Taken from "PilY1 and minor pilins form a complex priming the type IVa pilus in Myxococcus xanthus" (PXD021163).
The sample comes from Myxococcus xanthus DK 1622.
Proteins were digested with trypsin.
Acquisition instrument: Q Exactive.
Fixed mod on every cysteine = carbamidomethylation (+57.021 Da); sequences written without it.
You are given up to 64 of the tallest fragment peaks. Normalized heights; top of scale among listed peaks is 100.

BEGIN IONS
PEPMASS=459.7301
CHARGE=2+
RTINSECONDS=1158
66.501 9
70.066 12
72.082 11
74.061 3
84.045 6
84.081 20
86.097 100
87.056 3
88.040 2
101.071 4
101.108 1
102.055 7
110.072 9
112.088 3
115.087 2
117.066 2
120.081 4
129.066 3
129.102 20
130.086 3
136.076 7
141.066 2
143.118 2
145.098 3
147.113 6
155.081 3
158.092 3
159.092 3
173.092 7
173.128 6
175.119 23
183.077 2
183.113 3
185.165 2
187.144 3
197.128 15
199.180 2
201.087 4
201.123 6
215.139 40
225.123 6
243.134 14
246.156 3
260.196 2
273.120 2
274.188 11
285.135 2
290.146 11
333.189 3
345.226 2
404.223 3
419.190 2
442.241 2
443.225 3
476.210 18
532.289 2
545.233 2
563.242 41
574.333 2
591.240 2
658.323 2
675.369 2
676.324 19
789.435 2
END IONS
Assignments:
* 84.045 = immonium E-H2O
* 86.097 = immonium L/I
* 88.040 = immonium D
* 102.055 = a1
* 112.088 = immonium R-NH3
* 158.092 = y1-NH3
* 173.128 = internal LS-CO
* 175.119 = y1
* 183.113 = internal LS-H2O
* 201.123 = internal LS
* 215.139 = a2
* 225.123 = b2-H2O
* 243.134 = b2
* 273.120 = y2-NH3
* 290.146 = y2
* 419.190 = y3
* 476.210 = y4
* 545.233 = y5-H2O
* 563.242 = y5
* 676.324 = y6
Peptide candidates:
1. ELLSGEDR 99%
Modified residues: none
Chemical formula: C37H63N11O16
Theoretical neutral mass: 917.4454 Da
Precursor error: +0.2 ppm
Backbone bonds with an ion: 6 of 7
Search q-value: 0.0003
Source protein: Adventurous-gliding motility protein Z (aglZ, Q1D823)
Protein positions: 243-250
Organism: Myxococcus xanthus
Neutral mass: 917.446 Da
Stretches of unproven order: E1-L2